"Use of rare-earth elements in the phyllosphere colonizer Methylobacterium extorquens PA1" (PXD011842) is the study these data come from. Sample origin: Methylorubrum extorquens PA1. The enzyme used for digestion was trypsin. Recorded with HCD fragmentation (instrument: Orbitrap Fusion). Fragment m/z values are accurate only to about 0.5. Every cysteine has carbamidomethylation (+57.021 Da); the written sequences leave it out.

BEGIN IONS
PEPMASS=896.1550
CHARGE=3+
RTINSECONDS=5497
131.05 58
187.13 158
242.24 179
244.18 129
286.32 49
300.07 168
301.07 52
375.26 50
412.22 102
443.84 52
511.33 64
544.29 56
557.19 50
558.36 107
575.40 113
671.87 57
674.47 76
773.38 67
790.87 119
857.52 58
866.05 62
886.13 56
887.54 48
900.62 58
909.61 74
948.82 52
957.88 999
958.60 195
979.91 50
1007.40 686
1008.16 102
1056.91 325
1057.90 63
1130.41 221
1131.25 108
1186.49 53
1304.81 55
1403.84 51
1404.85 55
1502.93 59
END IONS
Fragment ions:
* 957.88 = y18^2
* 1007.40 = y19^2
* 1056.91 = y20^2
* 1130.41 = y21^2
* 300.07 = b3
* 187.13 = b2
* 244.18 = y2
* 790.87 = y22-18^3 or y22-17^3
* 575.40 = b5
* 558.36 = y5
* 674.47 = b6
* 773.38 = b7
* 1502.93 = y14
* 900.62 = y9
* 671.87 = y19^3
* 1404.85 = y13 isotope
* 1304.81 = y12
* 948.82 = y18-18^2
* 1403.84 = y13
Best candidate: GELQFVVPSQVVVEFKDGAVSVQPK
Match confidence: high
Modifications: none
Theoretical neutral mass: 2685.4378 Da
Share of listed intensity explained: 69%
Backbone bonds with an ion: 12 of 24
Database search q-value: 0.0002
Protein: Large ribosomal subunit protein uL6 (rplF, A9W4S5)
Order taken from the database: G1-E2, P8-V11, E14-K16, D17-V20, S21-Q23, P24-K25